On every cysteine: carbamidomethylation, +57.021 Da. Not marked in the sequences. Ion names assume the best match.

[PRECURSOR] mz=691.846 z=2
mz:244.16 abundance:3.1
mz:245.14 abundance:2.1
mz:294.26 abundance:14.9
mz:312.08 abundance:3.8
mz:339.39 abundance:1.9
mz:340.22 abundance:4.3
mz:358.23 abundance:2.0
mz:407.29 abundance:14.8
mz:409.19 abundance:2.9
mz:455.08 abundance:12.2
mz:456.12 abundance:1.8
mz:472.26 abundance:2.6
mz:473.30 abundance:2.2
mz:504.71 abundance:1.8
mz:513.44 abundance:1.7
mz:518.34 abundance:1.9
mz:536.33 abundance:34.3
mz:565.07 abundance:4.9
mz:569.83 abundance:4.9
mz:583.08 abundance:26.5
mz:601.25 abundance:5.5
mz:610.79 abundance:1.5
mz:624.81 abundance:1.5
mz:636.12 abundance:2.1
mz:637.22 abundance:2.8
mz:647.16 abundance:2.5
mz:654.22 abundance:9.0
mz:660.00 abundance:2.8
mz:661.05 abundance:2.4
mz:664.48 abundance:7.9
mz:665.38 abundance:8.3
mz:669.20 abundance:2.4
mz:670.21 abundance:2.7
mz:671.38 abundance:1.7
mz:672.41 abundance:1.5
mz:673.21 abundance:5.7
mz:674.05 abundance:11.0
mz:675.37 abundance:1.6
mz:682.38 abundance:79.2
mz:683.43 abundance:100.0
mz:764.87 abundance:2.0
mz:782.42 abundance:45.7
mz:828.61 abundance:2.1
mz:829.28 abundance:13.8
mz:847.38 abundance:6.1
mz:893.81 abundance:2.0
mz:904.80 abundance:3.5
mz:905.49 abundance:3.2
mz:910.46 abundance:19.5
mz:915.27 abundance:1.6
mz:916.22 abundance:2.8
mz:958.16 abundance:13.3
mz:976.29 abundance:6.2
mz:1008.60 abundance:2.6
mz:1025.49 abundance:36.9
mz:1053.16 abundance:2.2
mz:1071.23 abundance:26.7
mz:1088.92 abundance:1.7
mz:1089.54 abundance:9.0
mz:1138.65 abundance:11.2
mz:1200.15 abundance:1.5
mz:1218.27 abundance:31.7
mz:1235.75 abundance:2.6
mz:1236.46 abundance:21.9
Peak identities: 782.42: y6; 1025.49: y8; 536.33: y4; 1236.46: b10; 910.46: y7; 294.26: y2; 407.29: y3; 829.28: b7-H2O; 455.08: b4-H2O; 1138.65: y9; 1089.54: b9; 665.38: y5-H2O; 976.29: b8; 847.38: b7; 601.25: b5; 569.83: y9 2+; 340.22: b3-H2O; 1235.75: y10-H2O; 1008.60: y8-NH3; 456.12: b4-H2O iso1
Assignment: EDIDQVFELFK
Certainty: 0.99
Modifications: none
Molecular formula: C64H95N13O21
Bonds covered: 8 of 10
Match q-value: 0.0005
Protein: Glycylpeptide N-tetradecanoyltransferase (NMT1, P14743)
Position in protein: 267-277
Neutral mass: 1381.677 Da
Stretches of unproven order: E1-D2, V6-F7

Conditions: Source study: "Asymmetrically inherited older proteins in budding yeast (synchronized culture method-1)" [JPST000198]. organism=Saccharomyces cerevisiae. The sample: material: daughter cells; treatment: alpha-factor synchronization; time: one cell cycle after G1 release; fraction: fraction 1. Proteolytic enzyme: trypsin. Instrument | LTQ Orbitrap. Fragment m/z values are accurate only to about 0.5.